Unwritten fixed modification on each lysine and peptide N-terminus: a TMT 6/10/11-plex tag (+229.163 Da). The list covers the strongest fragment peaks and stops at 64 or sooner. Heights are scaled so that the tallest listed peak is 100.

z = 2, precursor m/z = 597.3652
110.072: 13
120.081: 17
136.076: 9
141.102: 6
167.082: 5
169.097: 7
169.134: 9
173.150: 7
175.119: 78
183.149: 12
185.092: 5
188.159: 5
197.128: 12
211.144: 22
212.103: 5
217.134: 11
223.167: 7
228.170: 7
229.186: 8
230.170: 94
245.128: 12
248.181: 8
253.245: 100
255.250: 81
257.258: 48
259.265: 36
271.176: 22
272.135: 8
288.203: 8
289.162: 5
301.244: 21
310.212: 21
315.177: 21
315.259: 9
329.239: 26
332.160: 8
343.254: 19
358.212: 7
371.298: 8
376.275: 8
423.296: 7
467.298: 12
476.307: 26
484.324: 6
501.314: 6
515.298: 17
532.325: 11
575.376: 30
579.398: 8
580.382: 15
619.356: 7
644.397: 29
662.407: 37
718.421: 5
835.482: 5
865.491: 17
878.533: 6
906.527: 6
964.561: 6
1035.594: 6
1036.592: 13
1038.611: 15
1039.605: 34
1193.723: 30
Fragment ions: imm. F = 120.081, y1 = 175.119, intact tag = 230.170, y2-NH3 = 271.176, y2 = 288.203, a1 = 301.244, b1 = 329.239, int(SPF) = 332.160, int(PFL) = 358.212, b2 = 476.307, y4-NH3 = 515.298, y4 = 532.325, b3 = 575.376, y5 = 619.356, b4-H2O = 644.397, b4 = 662.407, y6 = 718.421, y7 = 865.491, a6 = 878.533, b6 = 906.527, precursor = 1193.723
Candidates:
1) VFVSPFLR	confident
Molecular formula: C56[13C]4H93N12[15N]O12
Monoisotopic mass: 1192.7171 Da
Matched intensity: 43%
Bond coverage: 6 of 7
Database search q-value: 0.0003
Organism: Pisum sativum
Observed mass: 1192.716 Da
Order taken from the database: P5-F6

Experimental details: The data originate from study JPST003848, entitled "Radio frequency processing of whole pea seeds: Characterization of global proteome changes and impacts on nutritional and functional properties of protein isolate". Organism(s): Lathyrus oleraceus subsp. oleraceus. Peptides were generated by digestion with trypsin. Measurements were performed with Q Exactive as the instrument.